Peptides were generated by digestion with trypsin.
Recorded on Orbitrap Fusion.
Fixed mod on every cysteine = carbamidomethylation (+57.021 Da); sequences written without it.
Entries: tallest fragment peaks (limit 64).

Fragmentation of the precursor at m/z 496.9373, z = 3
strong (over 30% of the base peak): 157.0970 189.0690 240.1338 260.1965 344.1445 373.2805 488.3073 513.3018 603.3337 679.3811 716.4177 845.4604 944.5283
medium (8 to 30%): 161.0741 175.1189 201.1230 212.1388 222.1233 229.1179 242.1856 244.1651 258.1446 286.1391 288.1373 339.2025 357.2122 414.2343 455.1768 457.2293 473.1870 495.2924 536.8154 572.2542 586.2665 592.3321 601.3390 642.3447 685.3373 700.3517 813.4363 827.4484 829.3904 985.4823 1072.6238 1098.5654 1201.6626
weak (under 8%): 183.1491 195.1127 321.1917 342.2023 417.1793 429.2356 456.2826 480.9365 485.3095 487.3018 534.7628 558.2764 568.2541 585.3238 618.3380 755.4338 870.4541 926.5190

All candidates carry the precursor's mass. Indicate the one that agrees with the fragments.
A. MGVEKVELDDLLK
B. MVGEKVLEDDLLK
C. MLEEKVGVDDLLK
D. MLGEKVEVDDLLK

The answer is A. The counts of b and y ions that match are 15 for A, 13 for B, 5 for C and 5 for D.

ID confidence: 99%
Assigned peaks:
mz,ion
157.10,internal GV
161.07,a2
189.07,b2
201.12,internal VE-CO
229.12,internal VE
240.13,internal EK-H2O
242.19,y2-H2O
258.14,internal EK
260.20,y2
286.14,internal GVE
288.14,b3
339.20,internal VEK-H2O
342.20,internal VEL
344.14,internal LDD
357.21,internal VEK
373.28,y3
414.23,internal GVEK
417.18,b4
456.28,internal VEKV
457.23,internal VELD
473.19,internal ELDD
488.31,y4
536.82,y9²⁺
585.32,y5-H2O
592.33,y10-H2O²⁺
601.34,y10²⁺
603.33,y5
679.38,y12²⁺
716.42,y6
827.45,y7-H2O
845.46,y7
926.52,y8-H2O
944.53,y8
1072.62,y9
1201.66,y10